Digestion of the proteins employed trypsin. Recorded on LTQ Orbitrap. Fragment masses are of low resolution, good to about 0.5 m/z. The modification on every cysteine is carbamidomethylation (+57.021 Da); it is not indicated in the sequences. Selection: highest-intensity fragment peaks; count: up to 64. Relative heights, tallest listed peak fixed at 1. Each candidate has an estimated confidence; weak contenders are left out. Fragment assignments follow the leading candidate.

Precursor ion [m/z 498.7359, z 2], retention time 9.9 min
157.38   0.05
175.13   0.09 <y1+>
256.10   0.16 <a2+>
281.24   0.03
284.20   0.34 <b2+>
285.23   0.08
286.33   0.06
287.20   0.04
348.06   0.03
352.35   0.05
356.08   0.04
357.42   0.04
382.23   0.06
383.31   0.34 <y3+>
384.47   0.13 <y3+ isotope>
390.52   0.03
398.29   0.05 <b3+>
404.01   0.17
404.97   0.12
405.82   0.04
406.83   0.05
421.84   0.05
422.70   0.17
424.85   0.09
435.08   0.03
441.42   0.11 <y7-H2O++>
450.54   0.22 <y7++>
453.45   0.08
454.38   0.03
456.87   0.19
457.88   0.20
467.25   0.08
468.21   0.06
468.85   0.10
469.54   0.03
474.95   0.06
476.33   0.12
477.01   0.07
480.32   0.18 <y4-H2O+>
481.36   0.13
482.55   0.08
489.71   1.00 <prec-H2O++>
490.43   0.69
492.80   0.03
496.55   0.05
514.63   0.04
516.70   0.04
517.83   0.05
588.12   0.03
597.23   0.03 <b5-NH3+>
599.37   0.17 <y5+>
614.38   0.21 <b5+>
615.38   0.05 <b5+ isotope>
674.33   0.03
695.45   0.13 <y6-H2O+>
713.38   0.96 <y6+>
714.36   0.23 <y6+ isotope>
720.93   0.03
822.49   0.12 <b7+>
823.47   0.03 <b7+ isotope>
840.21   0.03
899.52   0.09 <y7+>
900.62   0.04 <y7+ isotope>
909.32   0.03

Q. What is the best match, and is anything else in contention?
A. PWNTDAHR
Certainty: 0.95
Next best: none found

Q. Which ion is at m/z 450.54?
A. The ion y7++ accounts for m/z 450.54: the last 7 residues (WNTDAHR), charge 2+.

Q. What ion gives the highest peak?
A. m/z 489.71 = prec-H2O++; the whole peptide after loss of water.

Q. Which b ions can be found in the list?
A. b2, b3, b5 and b7.